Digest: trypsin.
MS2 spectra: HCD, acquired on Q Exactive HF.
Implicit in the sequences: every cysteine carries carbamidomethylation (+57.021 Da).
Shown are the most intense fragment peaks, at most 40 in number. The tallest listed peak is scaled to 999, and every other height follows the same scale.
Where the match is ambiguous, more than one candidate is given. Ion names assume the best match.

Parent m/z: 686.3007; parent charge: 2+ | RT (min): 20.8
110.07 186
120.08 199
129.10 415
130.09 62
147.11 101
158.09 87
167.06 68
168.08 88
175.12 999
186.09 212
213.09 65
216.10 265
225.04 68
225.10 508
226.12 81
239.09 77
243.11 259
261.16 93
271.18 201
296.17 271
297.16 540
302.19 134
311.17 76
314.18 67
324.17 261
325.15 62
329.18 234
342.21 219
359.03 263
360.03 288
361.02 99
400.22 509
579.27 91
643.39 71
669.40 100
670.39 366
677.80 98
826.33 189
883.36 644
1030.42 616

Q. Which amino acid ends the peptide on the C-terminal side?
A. The residue is arginine (R).

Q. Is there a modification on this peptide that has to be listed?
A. No.

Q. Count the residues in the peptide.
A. It has 13 residues.

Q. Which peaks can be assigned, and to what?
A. 120.08 -> Imm-F, 158.09 -> a2, 168.08 -> b2-H2O, 175.12 -> y1, 186.09 -> b2, 225.10 -> b3-H2O, 243.11 -> b3, 324.17 -> b4-H2O, 579.27 -> y5, 826.33 -> y7, 883.36 -> y8, 1030.42 -> y9

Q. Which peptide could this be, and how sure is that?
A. QGGVFGSCTTSDR (high, 99%)

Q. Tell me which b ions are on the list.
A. b2 and b3.

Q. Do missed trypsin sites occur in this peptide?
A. The peptide contains none.

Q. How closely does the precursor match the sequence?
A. The theoretical value, m/z 686.3015, yields a relative error of -1.2 ppm.

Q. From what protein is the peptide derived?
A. Isochorismatase-like domain-containing protein (PTTT1_LOCUS46087, A0A8J9TCG9), residues 209 to 221.